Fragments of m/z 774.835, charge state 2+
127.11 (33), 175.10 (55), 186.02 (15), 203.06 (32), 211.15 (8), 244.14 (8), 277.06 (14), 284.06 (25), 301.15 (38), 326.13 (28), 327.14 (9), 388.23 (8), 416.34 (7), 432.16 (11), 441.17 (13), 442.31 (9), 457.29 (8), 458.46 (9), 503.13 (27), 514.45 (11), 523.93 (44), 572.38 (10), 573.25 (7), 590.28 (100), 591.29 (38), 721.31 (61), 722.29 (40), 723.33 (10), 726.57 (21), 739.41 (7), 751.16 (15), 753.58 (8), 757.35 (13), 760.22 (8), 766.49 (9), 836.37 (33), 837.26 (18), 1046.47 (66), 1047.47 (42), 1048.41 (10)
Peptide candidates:
- AMGQDPLDMPSC(cam)AR (99%)
Elemental formula: C61H101N19O22S3; Calculated mass: 1547.6531 Da; Intensity explained: 57%; Cleavages seen: 7 of 13; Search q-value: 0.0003; Measured neutral mass: 1547.655 Da; Residues the ladder does not order: G3-Q4, P6-L7, P10-R14
Labelled peaks:
590.28,y5
721.31,y6
836.37,y7
1046.47,y9
523.93,y9²⁺
739.41,y13²⁺
203.06,b2
388.23,b4
503.13,b5
175.10,y1 or a2
591.29,y5 13C
837.26,y7 13C
1047.47,y9 13C

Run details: Organisms in this study: Rhizobium sp. Leaf68 and Sphingomonas sp. Leaf257. The protease used was trypsin. Fragmentation: HCD; instrument: Orbitrap Fusion. The fragment scans are low resolution (about ±0.5 m/z).